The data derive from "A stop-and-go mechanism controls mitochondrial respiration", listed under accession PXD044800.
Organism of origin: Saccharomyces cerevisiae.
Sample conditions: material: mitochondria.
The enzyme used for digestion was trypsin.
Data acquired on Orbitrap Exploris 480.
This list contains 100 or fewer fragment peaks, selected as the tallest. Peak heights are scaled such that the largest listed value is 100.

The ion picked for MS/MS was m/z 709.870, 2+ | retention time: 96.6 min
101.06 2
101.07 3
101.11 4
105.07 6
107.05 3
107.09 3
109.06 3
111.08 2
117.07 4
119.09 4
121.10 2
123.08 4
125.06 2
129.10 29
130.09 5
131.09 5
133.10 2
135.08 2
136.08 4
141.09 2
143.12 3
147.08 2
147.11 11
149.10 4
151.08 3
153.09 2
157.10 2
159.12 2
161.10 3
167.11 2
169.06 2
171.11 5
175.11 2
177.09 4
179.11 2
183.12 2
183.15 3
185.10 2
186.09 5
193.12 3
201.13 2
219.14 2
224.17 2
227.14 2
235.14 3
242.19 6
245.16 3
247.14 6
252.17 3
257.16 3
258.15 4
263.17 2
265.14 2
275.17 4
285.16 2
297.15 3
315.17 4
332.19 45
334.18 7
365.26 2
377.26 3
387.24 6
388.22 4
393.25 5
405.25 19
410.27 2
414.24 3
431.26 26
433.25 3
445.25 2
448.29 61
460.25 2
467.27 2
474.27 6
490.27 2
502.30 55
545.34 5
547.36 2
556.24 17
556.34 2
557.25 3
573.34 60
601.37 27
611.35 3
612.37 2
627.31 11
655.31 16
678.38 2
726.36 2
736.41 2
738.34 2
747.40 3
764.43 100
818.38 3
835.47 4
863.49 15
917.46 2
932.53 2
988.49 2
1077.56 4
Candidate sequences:
1. KLYC[+47.9847]VYVAVGQK (90%)
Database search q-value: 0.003
Species: Saccharomyces cerevisiae
Neutral mass: 1417.725 Da
Peaks accounted for: [(147.11, "y1"), (275.17, "y2"), (332.19, "y3"), (431.26, "y4"), (502.30, "y5"), (601.37, "y6"), (764.43, "y7"), (863.49, "y8"), (242.19, "b2"), (405.25, "b3"), (655.31, "b5"), (818.38, "b6"), (988.49, "b8"), (129.10, "y1-H2O"), (130.09, "y1-NH3"), (257.16, "y2-H2O"), (258.15, "y2-NH3"), (315.17, "y3-NH3"), (414.24, "y4-NH3"), (747.40, "y7-NH3"), (224.17, "b2-H2O"), (387.24, "b3-H2O"), (388.22, "b3-NH3"), (101.11, "a1"), (377.26, "a3"), (627.31, "a5"), (143.12, "internal-VA-CO"), (171.11, "internal-VA"), (186.09, "internal-GQ"), (285.16, "internal-VGQ"), (334.18, "internal-YVA"), (433.25, "internal-VYVA"), (101.07, "immonium Q"), (136.08, "immonium Y")]